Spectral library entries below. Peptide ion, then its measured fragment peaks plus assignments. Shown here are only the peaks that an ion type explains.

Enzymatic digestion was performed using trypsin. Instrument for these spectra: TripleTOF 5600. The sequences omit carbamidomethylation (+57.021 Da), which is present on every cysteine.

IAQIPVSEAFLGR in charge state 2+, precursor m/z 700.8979
101.070 ... 5 = imm(Q); 185.127 ... 2 = b2;
197.128 ... 2 = internal PV; 200.101 ... 2 = internal AQ;
232.140 ... 1 = y2; 242.148 ... 2 = internal QI;
285.190 ... 2 = a3; 313.186 ... 30 = b3;
398.276 ... 3 = a4; 426.270 ... 4 = b4;
484.239 ... 1 = internal PVSEA; 488.268 ... 3 = y9^2;
492.292 ... 1 = y4; 563.330 ... 4 = y5;
692.373 ... 2 = y6; 779.406 ... 6 = y7;
878.476 ... 4 = y8; 957.515 ... 3 = y9-H2O;
975.527 ... 100 = y9; 1088.615 ... 9 = y10;
1216.668 ... 2 = y11; 1287.702 ... 1 = y12
Reliability: 99%

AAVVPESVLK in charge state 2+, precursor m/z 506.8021
115.086 ... 8 = a2; 143.080 ... 12 = b2;
214.154 ... 5 = a3; 242.148 ... 42 = b3;
260.194 ... 2 = y2; 296.122 ... 3 = internal PES-H2O;
313.223 ... 1 = a4; 314.135 ... 5 = internal PES;
336.700 ... 4 = y6^2; 341.218 ... 7 = b4;
359.261 ... 1 = y3; 386.234 ... 3 = y7^2;
413.202 ... 6 = internal VPES; 446.295 ... 6 = y4;
498.287 ... 5 = p-NH3^2; 526.284 ... 4 = internal PESVL;
575.342 ... 3 = y5; 654.382 ... 3 = y6-H2O;
672.393 ... 100 = y6; 753.441 ... 2 = y7-H2O;
771.459 ... 35 = y7; 870.529 ... 23 = y8
Reliability: 99%

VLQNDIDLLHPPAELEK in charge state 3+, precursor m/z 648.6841
101.070 ... 5 = imm(Q); 110.070 ... 6 = imm(H);
185.164 ... 22 = a2; 213.158 ... 12 = b2;
230.076 ... 4 = internal ND; 242.148 ... 5 = internal LQ;
243.109 ... 4 = internal QN; 258.144 ... 4 = y2-H2O;
276.155 ... 4 = y2; 341.216 ... 4 = b3;
358.135 ... 3 = internal QND; 389.237 ... 5 = y3;
392.217 ... 5 = y7^2; 395.193 ... 7 = internal PPAE;
458.187 ... 5 = internal NDID; 479.258 ... 4 = internal DLLH;
508.275 ... 6 = internal PPAEL; 577.969 ... 4 = y15^3;
637.318 ... 8 = internal PPAELE; 686.371 ... 11 = y6;
765.411 ... 8 = y7-H2O; 783.424 ... 100 = y7;
802.418 ... 29 = y14^2; 857.447 ... 8 = y15-H2O^2;
857.937 ... 28 = y15-NH3^2; 866.451 ... 27 = y15^2;
902.478 ... 7 = y8-H2O; 920.483 ... 5 = y8;
922.992 ... 5 = y16^2; 1033.565 ... 9 = y9;
1146.654 ... 5 = y10; 1261.679 ... 22 = y11;
1374.771 ... 8 = y12; 1489.794 ... 11 = y13;
1585.811 ... 5 = y14-H2O; 1844.971 ... 4 = y16;
1944.052 ... 10 = p
Reliability: 99%

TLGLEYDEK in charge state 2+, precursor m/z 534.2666
129.101 ... 4 = y1-H2O; 136.075 ... 2 = imm(Y);
143.117 ... 3 = internal LG-CO; 171.111 ... 2 = internal LG;
187.143 ... 30 = a2; 215.139 ... 13 = b2;
258.143 ... 6 = y2-H2O; 272.160 ... 6 = b3;
276.154 ... 8 = y2; 391.182 ... 6 = y3;
554.250 ... 8 = y4; 665.281 ... 2 = y5-H2O;
683.289 ... 13 = y5; 796.368 ... 7 = y6;
835.379 ... 3 = y7-H2O; 853.390 ... 100 = y7;
966.482 ... 3 = y8
Reliability: 99%